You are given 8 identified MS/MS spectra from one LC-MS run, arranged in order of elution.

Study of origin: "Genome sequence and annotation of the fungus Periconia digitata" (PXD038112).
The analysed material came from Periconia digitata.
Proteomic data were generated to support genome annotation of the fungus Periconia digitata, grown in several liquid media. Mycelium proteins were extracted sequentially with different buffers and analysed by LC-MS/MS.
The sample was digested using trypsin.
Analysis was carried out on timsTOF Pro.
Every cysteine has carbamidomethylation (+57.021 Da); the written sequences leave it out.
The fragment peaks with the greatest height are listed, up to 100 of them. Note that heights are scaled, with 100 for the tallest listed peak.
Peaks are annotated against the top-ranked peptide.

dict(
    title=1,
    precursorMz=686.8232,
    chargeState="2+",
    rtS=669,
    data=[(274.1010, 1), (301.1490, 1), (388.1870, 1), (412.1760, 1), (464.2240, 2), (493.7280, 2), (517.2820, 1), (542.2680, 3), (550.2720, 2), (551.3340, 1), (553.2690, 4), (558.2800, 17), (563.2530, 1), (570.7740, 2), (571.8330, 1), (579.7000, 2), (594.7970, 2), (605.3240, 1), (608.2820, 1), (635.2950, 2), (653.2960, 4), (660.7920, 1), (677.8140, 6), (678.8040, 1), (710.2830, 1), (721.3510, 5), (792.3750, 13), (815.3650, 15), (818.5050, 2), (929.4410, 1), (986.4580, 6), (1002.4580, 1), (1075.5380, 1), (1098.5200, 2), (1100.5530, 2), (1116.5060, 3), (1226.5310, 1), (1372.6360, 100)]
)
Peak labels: b3 274.1010; y7-NH3(2+) 388.1870; PGEQ internal 412.1760; y9(2+) 493.7280; y10(2+) 550.2720; y5 558.2800; b6-H2O 563.2530; precursor-H2O(2+) 677.8140; y6 721.3510; y7 792.3750; b8 815.3650; y8 929.4410; y9 986.4580; b12 1226.5310; precursor 1372.6360
Proposed peptides:
* SADLGHAYPGEQK - 0.99
Monoisotopic mass: 1371.6419 Da
Error: -7.3 ppm
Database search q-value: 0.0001
Organism: Periconia digitata

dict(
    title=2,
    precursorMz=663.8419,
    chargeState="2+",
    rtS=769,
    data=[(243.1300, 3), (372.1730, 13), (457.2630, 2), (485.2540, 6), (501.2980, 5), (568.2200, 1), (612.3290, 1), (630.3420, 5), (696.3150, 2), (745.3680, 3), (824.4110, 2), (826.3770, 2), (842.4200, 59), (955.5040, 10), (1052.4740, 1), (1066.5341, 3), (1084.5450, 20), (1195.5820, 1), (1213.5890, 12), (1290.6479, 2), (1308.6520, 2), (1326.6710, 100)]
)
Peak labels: b2 243.1300; b3 372.1730; a4 457.2630; b4 485.2540; y4 501.2980; PDEPE internal 568.2200; y5-H2O 612.3290; y5 630.3420; PDEPEK internal 696.3150; y6 745.3680; y7-H2O 824.4110; b7 826.3770; y7 842.4200; y8 955.5040; b9 1052.4740; y9-H2O 1066.5341; y9 1084.5450; y10-H2O 1195.5820; y10 1213.5890; precursor 1326.6710
Proposed peptides:
* IEELPDEPEKK - 0.99
Monoisotopic mass: 1325.6715 Da
Error: -1.7 ppm
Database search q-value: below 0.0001
Organism: Periconia digitata

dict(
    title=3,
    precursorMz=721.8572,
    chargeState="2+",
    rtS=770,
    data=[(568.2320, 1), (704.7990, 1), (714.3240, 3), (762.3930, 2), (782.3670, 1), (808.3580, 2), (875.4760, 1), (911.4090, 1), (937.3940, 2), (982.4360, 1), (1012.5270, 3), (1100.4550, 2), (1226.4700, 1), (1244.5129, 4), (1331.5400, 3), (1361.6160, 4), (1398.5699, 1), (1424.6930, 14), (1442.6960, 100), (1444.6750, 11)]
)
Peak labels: b5 568.2320; y8 762.3930; b7 782.3670; y9 875.4760; b8 911.4090; b9 982.4360; y10 1012.5270; precursor 1442.6960
Proposed peptides:
* EATEHLTEAVASGK - 0.90
Monoisotopic mass: 1441.7049 Da
Error: -3.5 ppm
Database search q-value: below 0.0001
Organism: Periconia digitata

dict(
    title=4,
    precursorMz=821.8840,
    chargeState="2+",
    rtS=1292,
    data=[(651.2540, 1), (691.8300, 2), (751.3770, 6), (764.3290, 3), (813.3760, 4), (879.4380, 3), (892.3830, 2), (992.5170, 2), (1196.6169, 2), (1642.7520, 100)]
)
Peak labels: b6 651.2540; y6 751.3770; b7 764.3290; precursor-NH3(2+) 813.3760; y7 879.4380; b8 892.3830; y8 992.5170; y10 1196.6169; precursor 1642.7520
Proposed peptides:
* MEADGFIQPVHQDR - 0.90
Monoisotopic mass: 1641.7569 Da
Error: -2.1 ppm
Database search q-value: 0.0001
Organism: Periconia digitata

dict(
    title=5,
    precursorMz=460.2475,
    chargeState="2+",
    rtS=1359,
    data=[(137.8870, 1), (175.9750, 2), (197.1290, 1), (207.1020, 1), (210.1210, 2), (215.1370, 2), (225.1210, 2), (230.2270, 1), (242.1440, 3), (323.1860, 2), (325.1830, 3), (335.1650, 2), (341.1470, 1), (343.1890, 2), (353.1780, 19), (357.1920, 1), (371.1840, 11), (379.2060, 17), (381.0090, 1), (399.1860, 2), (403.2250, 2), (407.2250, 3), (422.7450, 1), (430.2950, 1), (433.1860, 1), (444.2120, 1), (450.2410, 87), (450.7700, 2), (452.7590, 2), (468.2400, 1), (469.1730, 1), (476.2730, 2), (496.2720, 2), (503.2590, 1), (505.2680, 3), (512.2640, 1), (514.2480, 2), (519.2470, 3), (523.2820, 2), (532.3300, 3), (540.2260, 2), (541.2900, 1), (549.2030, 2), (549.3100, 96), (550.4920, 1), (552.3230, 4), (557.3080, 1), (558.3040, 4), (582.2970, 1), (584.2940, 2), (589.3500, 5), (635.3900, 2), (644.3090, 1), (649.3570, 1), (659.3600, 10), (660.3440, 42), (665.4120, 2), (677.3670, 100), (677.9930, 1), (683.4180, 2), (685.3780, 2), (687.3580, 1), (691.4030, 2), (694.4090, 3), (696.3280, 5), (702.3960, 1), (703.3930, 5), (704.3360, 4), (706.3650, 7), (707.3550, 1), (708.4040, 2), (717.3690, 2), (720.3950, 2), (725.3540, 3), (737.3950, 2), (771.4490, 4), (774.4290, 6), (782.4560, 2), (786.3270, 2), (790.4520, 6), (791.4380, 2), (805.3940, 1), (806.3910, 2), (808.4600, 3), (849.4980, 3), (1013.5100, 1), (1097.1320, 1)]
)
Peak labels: a2 215.1370; b2-H2O 225.1210; b3-H2O 353.1780; y3 379.2060; y4 450.2410; b5-H2O 523.2820; b5 541.2900; y5 549.3100; y6-NH3 660.3440; y6 677.3670; y7 790.4520
Proposed peptides:
* ELQVAFGR - 0.99
Monoisotopic mass: 918.4923 Da
Error: -12.9 ppm
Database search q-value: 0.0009
Organism: Periconia digitata

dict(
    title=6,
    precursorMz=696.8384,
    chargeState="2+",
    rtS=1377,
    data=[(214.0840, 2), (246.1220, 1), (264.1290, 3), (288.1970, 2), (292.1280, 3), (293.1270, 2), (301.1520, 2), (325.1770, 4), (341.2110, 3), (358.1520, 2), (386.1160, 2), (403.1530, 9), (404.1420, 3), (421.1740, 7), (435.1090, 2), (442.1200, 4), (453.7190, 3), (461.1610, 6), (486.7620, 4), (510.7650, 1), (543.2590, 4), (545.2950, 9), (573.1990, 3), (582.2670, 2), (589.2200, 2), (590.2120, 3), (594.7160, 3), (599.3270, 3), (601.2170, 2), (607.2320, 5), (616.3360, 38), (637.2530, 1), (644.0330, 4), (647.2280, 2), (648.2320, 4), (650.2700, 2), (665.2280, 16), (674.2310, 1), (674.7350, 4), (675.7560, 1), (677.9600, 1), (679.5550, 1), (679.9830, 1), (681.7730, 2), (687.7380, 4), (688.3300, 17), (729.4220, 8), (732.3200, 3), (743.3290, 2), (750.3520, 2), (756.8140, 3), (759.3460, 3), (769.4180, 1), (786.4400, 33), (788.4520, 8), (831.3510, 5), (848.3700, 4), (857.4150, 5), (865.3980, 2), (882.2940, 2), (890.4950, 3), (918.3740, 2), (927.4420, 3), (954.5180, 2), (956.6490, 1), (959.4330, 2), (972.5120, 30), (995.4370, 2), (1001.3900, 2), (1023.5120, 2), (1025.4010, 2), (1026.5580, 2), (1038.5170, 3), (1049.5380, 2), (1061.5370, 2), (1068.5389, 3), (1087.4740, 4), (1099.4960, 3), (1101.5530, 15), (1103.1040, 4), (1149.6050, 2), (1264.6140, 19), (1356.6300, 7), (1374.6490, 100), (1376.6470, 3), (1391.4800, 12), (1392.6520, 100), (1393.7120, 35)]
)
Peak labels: a2 264.1290; b2 292.1280; b3-NH3 404.1420; b3 421.1740; b4-NH3 461.1610; y9(2+) 486.7620; y4 545.2950; b5-H2O 589.2200; b5-NH3 590.2120; b5 607.2320; y5 616.3360; b6-NH3 647.2280; precursor-NH3(2+) 688.3300; y6 729.4220; y7-NH3 769.4180; y7 786.4400; b8-NH3 831.3510; b8 848.3700; y9-H2O 954.5180; y9 972.5120; b10-H2O 1087.4740; y10 1101.5530; y11 1264.6140
Proposed peptides:
* QYEGEGLAQELR - 0.99
Monoisotopic mass: 1391.6681 Da
Error: -4.2 ppm
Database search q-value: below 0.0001
Organism: Periconia digitata

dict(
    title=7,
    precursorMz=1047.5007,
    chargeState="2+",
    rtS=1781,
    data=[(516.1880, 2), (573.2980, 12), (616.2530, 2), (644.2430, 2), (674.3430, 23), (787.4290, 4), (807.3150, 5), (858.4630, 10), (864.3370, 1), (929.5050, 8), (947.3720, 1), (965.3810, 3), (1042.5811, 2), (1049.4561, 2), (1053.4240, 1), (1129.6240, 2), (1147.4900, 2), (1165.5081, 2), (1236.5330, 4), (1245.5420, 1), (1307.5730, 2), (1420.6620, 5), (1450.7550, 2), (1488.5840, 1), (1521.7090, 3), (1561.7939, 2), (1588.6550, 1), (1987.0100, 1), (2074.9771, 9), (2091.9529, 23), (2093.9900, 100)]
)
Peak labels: b5 516.1880; y5 573.2980; a6 616.2530; b6 644.2430; y6 674.3430; y7 787.4290; b7 807.3150; y8 858.4630; b8 864.3370; y9 929.5050; b9-H2O 947.3720; b9 965.3810; y10 1042.5811; y11 1129.6240; b11-H2O 1147.4900; b11 1165.5081; b12 1236.5330; b13 1307.5730; b14 1420.6620; y14 1450.7550; b15 1521.7090; y15-NH3 1561.7939; precursor 2093.9900
Proposed peptides:
* ADAEEQYGTSLAAITPATER - 0.99
Monoisotopic mass: 2092.9913 Da
Error: -2.1 ppm
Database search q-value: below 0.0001
Organism: Periconia digitata

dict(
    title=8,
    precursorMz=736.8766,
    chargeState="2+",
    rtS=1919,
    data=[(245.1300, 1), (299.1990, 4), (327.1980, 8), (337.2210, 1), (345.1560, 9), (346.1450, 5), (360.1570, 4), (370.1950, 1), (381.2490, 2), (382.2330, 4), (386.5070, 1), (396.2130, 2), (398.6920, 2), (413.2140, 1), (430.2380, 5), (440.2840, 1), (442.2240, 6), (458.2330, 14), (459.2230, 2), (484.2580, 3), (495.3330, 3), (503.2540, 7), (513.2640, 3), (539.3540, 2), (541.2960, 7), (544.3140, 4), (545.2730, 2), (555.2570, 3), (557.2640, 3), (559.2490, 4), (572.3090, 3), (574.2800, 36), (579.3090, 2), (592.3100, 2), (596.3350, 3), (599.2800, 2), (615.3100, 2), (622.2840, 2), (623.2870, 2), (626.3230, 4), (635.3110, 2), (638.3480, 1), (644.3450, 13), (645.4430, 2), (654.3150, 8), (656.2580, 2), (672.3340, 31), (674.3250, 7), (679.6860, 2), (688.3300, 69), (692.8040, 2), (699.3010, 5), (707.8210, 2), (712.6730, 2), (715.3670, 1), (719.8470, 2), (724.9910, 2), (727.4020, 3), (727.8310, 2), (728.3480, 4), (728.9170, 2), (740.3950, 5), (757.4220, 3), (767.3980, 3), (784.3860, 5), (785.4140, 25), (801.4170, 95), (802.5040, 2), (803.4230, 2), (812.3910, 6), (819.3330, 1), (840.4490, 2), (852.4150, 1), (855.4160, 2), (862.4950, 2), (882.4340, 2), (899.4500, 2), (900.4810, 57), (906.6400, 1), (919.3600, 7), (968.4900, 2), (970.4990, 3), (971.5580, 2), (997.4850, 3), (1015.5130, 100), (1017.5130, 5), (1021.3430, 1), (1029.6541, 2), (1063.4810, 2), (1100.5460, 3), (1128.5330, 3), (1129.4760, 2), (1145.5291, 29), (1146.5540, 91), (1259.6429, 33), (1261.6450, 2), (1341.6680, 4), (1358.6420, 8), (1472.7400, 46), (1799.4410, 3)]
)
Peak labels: IM internal 245.1300; b4 327.1980; IMD internal 360.1570; y8-NH3(2+) 442.2240; b5 458.2330; VIMD internal 459.2230; y4 503.2540; b6-H2O 555.2570; y5-NH3 557.2640; y5 574.2800; b7-H2O 654.3150; b7 672.3340; y6 688.3300; precursor-NH3(2+) 728.3480; a8 757.4220; b8-H2O 767.3980; y7-NH3 784.3860; b8 785.4140; y7 801.4170; b9-NH3 882.4340; b9 899.4500; y8 900.4810; b10 970.4990; y9-H2O 997.4850; y9 1015.5130; y10-H2O 1128.5330; y10 1146.5540; y11 1259.6429; y12-NH3 1341.6680; precursor 1472.7400
Proposed peptides:
* GGVIMDVINAEQAR - 0.99
Monoisotopic mass: 1471.7453 Da
Error: -4.5 ppm
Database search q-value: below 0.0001
Organism: Periconia digitata